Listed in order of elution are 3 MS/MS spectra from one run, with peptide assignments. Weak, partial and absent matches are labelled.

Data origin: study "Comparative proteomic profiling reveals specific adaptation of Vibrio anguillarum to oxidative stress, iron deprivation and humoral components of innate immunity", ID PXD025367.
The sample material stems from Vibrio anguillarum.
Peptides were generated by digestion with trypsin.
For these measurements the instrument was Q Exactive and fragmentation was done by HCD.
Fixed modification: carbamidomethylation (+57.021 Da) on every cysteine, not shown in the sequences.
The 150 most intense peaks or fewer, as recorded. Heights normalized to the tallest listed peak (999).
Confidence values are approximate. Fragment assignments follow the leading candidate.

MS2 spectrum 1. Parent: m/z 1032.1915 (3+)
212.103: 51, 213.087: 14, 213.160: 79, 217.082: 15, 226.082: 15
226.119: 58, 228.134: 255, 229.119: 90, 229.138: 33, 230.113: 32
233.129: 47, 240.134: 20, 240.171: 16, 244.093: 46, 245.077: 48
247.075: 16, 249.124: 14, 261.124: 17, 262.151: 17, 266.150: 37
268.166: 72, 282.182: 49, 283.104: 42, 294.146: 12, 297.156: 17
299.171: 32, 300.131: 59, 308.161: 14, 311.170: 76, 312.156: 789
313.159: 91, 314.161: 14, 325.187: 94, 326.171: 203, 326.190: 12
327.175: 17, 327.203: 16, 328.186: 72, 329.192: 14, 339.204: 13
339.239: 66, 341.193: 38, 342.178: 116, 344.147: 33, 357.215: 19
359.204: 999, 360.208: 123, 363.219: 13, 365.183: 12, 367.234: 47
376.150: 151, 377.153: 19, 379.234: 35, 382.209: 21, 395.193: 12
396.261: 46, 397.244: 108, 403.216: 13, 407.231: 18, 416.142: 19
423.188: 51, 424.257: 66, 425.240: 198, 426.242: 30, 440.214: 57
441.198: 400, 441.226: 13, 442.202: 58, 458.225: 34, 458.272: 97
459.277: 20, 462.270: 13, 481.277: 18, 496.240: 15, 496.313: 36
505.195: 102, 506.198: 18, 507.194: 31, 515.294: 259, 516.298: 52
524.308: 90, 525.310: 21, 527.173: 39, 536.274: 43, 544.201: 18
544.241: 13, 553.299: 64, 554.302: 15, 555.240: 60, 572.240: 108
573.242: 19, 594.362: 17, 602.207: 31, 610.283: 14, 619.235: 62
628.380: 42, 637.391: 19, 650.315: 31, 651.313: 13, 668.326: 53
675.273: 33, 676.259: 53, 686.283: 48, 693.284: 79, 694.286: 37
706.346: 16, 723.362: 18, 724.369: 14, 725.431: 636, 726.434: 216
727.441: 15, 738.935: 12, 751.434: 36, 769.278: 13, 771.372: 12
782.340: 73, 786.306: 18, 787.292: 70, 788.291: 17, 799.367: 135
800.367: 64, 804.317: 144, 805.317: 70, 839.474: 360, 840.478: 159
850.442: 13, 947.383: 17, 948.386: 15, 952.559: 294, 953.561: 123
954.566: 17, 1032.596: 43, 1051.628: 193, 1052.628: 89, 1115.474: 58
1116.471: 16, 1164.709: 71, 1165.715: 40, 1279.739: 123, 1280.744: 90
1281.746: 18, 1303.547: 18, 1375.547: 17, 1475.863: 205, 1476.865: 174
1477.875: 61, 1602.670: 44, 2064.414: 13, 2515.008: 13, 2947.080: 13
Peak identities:
* 262.15 = y2
* 359.20 = y3
* 458.27 = y4
* 515.29 = y5
* 628.38 = y6
* 725.43 = y7
* 363.22 = y7++
* 839.47 = y8
* 952.56 = y9
* 1051.63 = y10
* 1164.71 = y11
* 1279.74 = y12
* 1475.86 = y14
* 228.13 = b2
* 325.19 = b3
* 424.26 = b4
* 553.30 = b5
* 668.33 = b6
* 799.37 = b7
* 341.19 = y3-H2O
* 342.18 = y3-NH3
* 308.16 = b3-NH3
* 407.23 = b4-NH3
* 536.27 = b5-NH3
* 650.32 = b6-H2O
* 782.34 = b7-NH3
* 396.26 = a4
* 771.37 = a7
* 212.10 = int NP
* 213.16 = int IV
* 217.08 = int ED-CO
* 226.08 = int EN-H2O
* 226.12 = int QP
* 229.12 = int VE
* 244.09 = int EN
* 245.08 = int ED
* 247.08 = int DM
* 268.17 = int PLG
* 300.13 = int NGQ
* 311.17 = int NPV
* 312.16 = int PVD
* 326.17 = int PVE
* 327.20 = int VLN
* 328.19 = int VDI
* 344.15 = int VED
* 367.23 = int PLGV
* 382.21 = int GQPV
* 416.14 = int DENG
* 425.24 = int PVDI
* 440.21 = int NPVE
* 441.20 = int PVED
* 524.31 = int PVDIV
* 572.24 = int PVEDM
* 637.39 = int PVDIVL
* 229.14 = b2 13C
* 313.16 = int PVD 13C
* 314.16 = int PVD 13C2
* 326.19 = b3 13C
* 327.18 = int PVE 13C
* 329.19 = int VDI 13C
* 360.21 = y3 13C
* 426.24 = int PVDI 13C
* 442.20 = int PVED 13C
* 459.28 = y4 13C
* 516.30 = y5 13C
* 525.31 = int PVDIV 13C
* 554.30 = b5 13C
* 573.24 = int PVEDM 13C
* 651.31 = b6-H2O 13C
* 726.43 = y7 13C
* 727.44 = y7 13C2
* 800.37 = b7 13C
* 840.48 = y8 13C
* 953.56 = y9 13C
* 954.57 = y9 13C2
* 1052.63 = y10 13C
* 1165.72 = y11 13C
* 1280.74 = y12 13C
* 1281.75 = y12 13C2
* 1476.87 = y14 13C
* 1477.88 = y14 13C2
Peptide matches: {"INPVEDMP[Oxidation]YDENGQPVDIVLNPLGVPSR with an M+1 precursor": 0.30, "INPVEDM[Oxidation]PYDENGQPVDIVLNPLGVPSR with an M+1 precursor": 0.25, "INPVEDMPYDENGQP[Oxidation]VDIVLNPLGVPSR with an M+1 precursor": 0.20, "INPVEDM[Oxidation]PYDEN[Deamidated]GQPVDIVLNPLGVPSR": 0.10}

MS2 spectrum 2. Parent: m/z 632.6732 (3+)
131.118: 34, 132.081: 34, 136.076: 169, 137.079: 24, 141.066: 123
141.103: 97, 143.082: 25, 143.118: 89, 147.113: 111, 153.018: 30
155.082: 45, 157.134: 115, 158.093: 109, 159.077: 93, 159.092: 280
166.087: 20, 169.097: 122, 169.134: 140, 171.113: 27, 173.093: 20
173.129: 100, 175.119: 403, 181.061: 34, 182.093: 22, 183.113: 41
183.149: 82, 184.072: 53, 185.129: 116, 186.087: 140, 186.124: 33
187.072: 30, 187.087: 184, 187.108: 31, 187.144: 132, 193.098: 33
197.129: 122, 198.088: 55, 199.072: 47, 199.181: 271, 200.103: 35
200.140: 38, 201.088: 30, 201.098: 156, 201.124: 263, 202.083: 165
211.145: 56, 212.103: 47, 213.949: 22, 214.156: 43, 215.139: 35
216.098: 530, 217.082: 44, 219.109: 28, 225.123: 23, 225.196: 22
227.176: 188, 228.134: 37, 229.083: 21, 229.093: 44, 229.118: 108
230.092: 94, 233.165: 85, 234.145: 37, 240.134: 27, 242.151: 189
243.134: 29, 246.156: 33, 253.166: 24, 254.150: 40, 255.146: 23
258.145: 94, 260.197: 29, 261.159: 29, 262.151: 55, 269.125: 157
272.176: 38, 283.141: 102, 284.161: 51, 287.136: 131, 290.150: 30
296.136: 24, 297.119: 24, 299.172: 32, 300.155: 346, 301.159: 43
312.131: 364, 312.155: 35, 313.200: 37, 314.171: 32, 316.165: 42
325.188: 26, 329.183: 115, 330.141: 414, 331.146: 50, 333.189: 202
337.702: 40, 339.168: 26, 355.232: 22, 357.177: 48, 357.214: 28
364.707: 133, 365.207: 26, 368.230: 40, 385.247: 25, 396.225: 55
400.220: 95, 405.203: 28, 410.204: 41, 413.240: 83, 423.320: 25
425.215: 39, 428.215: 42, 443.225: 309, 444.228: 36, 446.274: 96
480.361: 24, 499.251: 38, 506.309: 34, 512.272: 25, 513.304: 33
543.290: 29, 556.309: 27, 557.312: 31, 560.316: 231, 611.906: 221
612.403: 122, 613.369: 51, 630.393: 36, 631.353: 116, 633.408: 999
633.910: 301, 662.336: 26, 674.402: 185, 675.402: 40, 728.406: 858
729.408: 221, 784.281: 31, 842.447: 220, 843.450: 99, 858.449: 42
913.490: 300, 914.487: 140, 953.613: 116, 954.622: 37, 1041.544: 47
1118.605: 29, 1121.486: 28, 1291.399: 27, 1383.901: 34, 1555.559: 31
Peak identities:
* 175.12 = y1
* 262.15 = y2
* 333.19 = y3
* 446.27 = y4
* 560.32 = y5
* 728.41 = y7
* 364.71 = y7++
* 842.45 = y8
* 913.49 = y9
* 1041.54 = y10
* 202.08 = b2
* 330.14 = b3
* 443.23 = b4
* 556.31 = b5
* 158.09 = y1-NH3
* 316.17 = y3-NH3
* 543.29 = y5-NH3
* 512.27 = y10-H2O++
* 662.34 = y13-NH3++
* 184.07 = b2-H2O
* 312.13 = b3-H2O
* 425.22 = b4-H2O
* 283.14 = int ANP
* 299.17 = int ANI
* 300.16 = int IAD
* 329.18 = int SQI
* 355.23 = int QII
* 357.18 = int DLQ
* 396.23 = int PANI
* 413.24 = int IIAD
* 428.22 = int ADLQ
* 301.16 = int IAD 13C
* 331.15 = b3 13C
* 365.21 = y7++ 13C
* 444.23 = b4 13C
* 729.41 = y7 13C
* 843.45 = y8 13C
* 914.49 = y9 13C
Peptide matches: {"[Carbamyl]-ASQIIADLQANPANIASR": 0.90}

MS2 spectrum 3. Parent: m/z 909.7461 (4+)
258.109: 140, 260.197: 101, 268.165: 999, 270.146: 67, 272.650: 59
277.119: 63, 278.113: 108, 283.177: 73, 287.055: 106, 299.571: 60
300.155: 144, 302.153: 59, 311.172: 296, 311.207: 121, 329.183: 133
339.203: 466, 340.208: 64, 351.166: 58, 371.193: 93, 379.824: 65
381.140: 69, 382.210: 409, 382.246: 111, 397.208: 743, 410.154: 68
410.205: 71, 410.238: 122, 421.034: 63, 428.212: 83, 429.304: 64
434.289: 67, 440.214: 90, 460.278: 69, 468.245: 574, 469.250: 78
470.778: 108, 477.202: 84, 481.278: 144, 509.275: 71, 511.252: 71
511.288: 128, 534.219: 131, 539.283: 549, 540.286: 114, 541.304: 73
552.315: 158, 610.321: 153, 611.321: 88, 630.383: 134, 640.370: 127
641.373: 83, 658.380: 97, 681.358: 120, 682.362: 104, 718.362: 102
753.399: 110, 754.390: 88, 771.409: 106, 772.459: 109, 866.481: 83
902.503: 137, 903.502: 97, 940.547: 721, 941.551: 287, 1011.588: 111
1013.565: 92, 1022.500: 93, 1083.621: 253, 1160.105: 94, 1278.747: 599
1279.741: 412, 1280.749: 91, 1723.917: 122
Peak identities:
* 260.20 = y2
* 460.28 = y4
* 630.38 = y6
* 772.46 = y8
* 940.55 = y10
* 470.78 = y10++
* 1011.59 = y11
* 1278.75 = y14
* 658.38 = b7
* 902.50 = b9
* 270.15 = b3-H2O
* 640.37 = b7-H2O
* 771.41 = b8-H2O
* 258.11 = int AEG
* 268.17 = int PAV
* 300.16 = int AVE
* 311.17 = int AAPA
* 339.20 = int VAAP
* 371.19 = int AVEA
* 382.21 = int PAAAA
* 397.21 = int PAVE
* 468.25 = int PAVEA
* 477.20 = int FEAE
* 481.28 = int PAAAAV
* 539.28 = int PAVEAA
* 340.21 = int VAAP 13C
* 469.25 = int PAVEA 13C
* 540.29 = int PAVEAA 13C
* 641.37 = b7-H2O 13C
* 903.50 = b9 13C
* 941.55 = y10 13C
* 1279.74 = y14 13C
* 1280.75 = y14 13C2
Peptide matches: {"VSTGSLIMIFEAEGAAVAAPAVEAAPVAAPAAAAVAELK with an M+1 precursor": 0.60}